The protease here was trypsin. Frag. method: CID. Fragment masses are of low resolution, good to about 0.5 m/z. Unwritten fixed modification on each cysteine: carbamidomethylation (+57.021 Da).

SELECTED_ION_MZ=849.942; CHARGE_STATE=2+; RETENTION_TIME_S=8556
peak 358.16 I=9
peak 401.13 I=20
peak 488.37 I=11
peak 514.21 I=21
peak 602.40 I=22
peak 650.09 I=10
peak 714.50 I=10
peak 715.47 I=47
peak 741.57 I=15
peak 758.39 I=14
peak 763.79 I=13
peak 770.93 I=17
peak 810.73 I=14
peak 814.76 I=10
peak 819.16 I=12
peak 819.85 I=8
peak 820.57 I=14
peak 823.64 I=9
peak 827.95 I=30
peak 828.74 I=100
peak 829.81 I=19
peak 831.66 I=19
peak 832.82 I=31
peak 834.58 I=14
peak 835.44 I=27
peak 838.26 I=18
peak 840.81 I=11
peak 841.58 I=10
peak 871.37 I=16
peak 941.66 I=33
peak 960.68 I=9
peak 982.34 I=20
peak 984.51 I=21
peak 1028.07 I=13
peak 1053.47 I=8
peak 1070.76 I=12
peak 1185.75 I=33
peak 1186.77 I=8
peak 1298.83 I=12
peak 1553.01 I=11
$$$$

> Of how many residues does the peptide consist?
Number of residues: 14.

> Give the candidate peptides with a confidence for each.
1) (+43.01)-DIEIDELIINHGFK, probability 90%

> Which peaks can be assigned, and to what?
  401.13 b3
  488.37 y4
  514.21 b4
  602.40 y5
  650.09 y11 2+
  714.50 y12 2+
  715.47 y6
  758.39 b6
  770.93 y13 2+
  828.74 y7
  829.81 y7 M+1
  840.81 precursor-H2O 2+
  871.37 b7
  941.66 y8
  984.51 b8
  1070.76 y9
  1185.75 y10
  1186.77 y10 M+1
  1298.83 y11
  1553.01 b13